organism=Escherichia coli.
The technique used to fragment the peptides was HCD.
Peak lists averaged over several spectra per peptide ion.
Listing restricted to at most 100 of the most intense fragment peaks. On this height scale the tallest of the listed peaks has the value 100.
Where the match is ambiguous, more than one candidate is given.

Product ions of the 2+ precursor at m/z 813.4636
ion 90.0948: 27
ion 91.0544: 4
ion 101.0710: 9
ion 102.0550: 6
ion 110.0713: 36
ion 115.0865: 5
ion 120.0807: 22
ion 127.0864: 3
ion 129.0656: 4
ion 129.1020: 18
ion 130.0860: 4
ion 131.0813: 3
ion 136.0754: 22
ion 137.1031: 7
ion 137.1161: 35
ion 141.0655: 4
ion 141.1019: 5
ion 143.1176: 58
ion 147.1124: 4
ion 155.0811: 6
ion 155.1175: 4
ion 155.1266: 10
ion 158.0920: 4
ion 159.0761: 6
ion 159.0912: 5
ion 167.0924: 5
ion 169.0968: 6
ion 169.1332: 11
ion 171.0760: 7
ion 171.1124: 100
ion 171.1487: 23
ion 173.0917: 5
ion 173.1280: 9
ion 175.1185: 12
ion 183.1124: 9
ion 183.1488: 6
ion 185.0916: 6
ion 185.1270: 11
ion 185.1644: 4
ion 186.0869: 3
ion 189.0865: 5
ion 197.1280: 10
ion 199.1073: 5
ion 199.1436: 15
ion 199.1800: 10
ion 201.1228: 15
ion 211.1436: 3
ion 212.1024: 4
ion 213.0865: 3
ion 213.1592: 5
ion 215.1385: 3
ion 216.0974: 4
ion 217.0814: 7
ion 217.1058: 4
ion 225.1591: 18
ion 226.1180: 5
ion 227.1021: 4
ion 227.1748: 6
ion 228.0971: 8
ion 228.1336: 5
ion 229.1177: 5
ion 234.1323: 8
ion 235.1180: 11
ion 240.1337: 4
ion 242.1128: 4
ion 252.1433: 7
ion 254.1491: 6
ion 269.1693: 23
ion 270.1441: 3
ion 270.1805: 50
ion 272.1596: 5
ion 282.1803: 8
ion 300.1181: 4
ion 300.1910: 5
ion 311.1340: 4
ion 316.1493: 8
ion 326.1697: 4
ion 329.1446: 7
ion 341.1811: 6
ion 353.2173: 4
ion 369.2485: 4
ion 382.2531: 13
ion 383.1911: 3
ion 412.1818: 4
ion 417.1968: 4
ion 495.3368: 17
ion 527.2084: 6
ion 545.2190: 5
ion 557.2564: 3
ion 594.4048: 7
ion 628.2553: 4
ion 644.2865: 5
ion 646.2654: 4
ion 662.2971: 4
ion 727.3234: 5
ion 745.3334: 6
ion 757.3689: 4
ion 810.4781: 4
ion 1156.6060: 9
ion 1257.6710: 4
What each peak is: 102.06 immonium E, 137.12 y_1-H2O, 143.12 a_2, 155.13 y_1, 171.11 b_2, 252.14 y_2-NH3, 269.17 y_2, 270.18 b_3, 282.18 internal VVT-H2O, 300.19 internal VVT, 316.15 internal SEV, 369.25 b_4, 382.25 y_3, 417.20 internal TSEV, 495.34 y_4, 594.40 y_5, 810.48 y_7, 1257.67 y_12
Candidate sequences:
  AVVVTSGTTSEVLLNK(+8.01) | 0.99
Modified residues: a heavy SILAC label on K16
Molecular formula: C64[13C]6H124N16[15N]2O25
Intensity explained: 38%
From protein: Glutamate/aspartate import solute-binding protein (gltI, P37902)
Protein positions: 155-170
Organism: Escherichia coli
Residues whose order the peaks leave open: A1-V2, T5-T9, S10-E11